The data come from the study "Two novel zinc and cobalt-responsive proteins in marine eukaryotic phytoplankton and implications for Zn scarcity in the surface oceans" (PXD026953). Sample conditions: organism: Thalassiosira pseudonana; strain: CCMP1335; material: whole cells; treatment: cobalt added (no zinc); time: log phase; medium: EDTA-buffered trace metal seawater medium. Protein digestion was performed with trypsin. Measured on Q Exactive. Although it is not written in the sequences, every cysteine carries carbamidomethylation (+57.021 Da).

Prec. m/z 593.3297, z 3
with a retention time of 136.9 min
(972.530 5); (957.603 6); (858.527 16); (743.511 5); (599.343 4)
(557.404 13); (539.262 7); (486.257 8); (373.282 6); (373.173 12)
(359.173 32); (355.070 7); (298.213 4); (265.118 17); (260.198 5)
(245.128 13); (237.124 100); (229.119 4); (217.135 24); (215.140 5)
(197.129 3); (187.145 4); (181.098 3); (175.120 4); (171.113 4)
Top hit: TYPFNPTVDSVAIILK
Match confidence: 90%
Elemental formula: C84H132N18O24
Precursor error: +0.6 ppm
Share of listed intensity explained: 83%
Bonds covered: 7 of 15
Precursor neutral mass: 1776.967 Da
Interpreted peaks: {"y2": 260.198, "y3": 373.282, "y3++": 187.145, "y5": 557.404, "y7": 743.511, "y8": 858.527, "y9": 957.603, "b2": 265.118, "a2": 237.124, "int. VA": 171.113, "int. PF-CO": 217.135, "int. PF": 245.128, "int. AII": 298.213, "int. PFN": 359.173, "int. DSVA": 373.173}